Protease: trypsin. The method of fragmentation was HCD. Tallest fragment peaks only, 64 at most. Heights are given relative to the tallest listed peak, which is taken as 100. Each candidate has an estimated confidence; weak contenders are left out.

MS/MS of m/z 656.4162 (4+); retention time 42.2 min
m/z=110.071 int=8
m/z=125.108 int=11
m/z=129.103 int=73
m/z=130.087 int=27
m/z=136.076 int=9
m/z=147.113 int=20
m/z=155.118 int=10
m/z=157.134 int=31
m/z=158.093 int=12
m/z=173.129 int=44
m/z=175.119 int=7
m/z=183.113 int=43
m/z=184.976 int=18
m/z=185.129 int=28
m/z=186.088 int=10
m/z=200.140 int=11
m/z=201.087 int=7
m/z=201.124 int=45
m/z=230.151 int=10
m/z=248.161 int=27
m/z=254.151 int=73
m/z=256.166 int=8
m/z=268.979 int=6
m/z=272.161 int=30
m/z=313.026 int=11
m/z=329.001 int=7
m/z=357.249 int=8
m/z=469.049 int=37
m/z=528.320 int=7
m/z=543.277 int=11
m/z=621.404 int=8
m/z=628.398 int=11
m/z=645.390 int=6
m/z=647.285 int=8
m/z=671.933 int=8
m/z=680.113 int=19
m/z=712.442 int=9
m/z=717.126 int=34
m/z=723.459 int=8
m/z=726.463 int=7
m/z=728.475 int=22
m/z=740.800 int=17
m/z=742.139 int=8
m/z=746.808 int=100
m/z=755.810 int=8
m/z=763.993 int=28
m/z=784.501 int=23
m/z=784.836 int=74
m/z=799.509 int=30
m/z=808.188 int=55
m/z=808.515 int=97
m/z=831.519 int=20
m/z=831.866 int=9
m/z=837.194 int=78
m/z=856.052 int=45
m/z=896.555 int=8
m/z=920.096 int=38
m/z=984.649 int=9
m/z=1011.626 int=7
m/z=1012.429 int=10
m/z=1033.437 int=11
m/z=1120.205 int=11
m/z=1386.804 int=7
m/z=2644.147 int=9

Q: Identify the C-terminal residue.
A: Residue: lysine (K).

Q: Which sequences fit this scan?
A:
1) LSALAEAKKLAAITKLRAKGQVLTK, probability 0.99

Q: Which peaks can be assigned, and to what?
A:
* 147.113 = y1 +K
* 248.161 = y2 +T
* 645.390 = y6
* 621.404 = y11^2
* 671.933 = y12^2 +T
* 728.475 = y13^2 +I
* 763.993 = y14^2 +A
* 799.509 = y15^2 +A
* 856.052 = y16^2 +L
* 920.096 = y17^2 +K
* 680.113 = y19^3 +AK
* 746.808 = y21^3 +AE
* 784.501 = y22^3 +L
* 808.188 = y23^3 +A
* 837.194 = y24^3 +S
* 201.124 = b2 +LS
* 272.161 = b3 +A
* 129.103 = y1-H2O
* 130.087 = y1-NH3
* 230.151 = y2-H2O
* 183.113 = b2-H2O
* 254.151 = b3-H2O
* 173.129 = a2
* 157.134 = int. AL-CO
* 158.093 = int. GQ-CO
* 185.129 = int. AL
* 186.088 = int. GQ
* 200.140 = int. AK
* 201.087 = int. AE
* 256.166 = int. ALA

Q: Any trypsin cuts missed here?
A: It contains 5, located after K8, K9, K15, R17 and K19.

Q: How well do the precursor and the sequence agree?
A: The error is +1.4 ppm, given a calculated m/z of 656.4153.